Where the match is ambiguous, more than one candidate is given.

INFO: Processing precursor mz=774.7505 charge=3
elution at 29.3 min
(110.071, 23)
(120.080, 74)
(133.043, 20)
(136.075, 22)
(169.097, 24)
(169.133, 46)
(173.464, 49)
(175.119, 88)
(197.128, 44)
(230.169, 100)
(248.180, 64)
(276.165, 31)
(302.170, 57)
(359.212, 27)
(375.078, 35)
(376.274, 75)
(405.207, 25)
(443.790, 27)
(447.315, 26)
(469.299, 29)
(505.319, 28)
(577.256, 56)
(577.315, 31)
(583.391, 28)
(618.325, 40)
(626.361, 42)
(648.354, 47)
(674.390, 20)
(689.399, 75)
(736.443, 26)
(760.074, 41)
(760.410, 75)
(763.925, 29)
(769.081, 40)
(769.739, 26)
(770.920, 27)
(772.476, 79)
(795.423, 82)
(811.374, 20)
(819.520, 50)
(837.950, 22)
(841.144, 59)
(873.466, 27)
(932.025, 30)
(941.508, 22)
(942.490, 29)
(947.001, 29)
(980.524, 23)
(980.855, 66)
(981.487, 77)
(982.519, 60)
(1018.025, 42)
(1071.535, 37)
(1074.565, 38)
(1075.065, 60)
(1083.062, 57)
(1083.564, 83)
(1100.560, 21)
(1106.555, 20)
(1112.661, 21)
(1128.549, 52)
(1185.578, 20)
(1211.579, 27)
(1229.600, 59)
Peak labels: y1 +R 175.119, y5 583.391, y8 2+ +TPR 469.299, y11 2+ +ANE 626.361, y14 2+ +FFE 837.950, y15 2+ +A 873.466, y16 2+ +F 947.001, y17 2+ +A 982.519, b1 +[TMT6plex]-E 359.212, b3 +AF 577.315, b4 +A 648.354, b5 +F 795.423, b6 +F 942.490, b7 +E 1071.535, b16 2+ 1018.025, b17 2+ +I 1074.565, y7-NH3 819.520, precursor-NH3 3+ 769.081, immonium F 120.080, whole tag 230.169, b17 2+ isotope 1075.065
Best candidate: [TMT6plex]-EAFAFFEANETPRPVVIR
Conf.: 0.99
Runners-up: none
Modified residues: a TMT 6/10/11-plex tag on the N-terminus
Elemental formula: C105[13C]4H165N26[15N]O29
Calculated mass: 2321.2371 Da
Cleavages seen: 11 of 17
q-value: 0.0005
From protein: Nucleolar protein 2 (CTHT_0072950, G0SHQ0)
Protein positions: 292-309
Protein's organism: Chaetomium thermophilum

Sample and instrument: In terms of species, the sample is from Thermochaetoides thermophila. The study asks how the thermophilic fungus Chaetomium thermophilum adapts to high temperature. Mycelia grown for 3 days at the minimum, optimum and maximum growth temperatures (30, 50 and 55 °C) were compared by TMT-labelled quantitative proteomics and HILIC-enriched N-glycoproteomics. The sample: strain: CGMCC 3.17990; material: mycelium; medium: CCM medium; time: 3 days growth; temperature: 30, 50 and 55 °C mixed in one TMT set; fraction: 9. Peptides were produced with trypsin as the protease. The instrument in this experiment was Q Exactive Plus; ions were fragmented by HCD.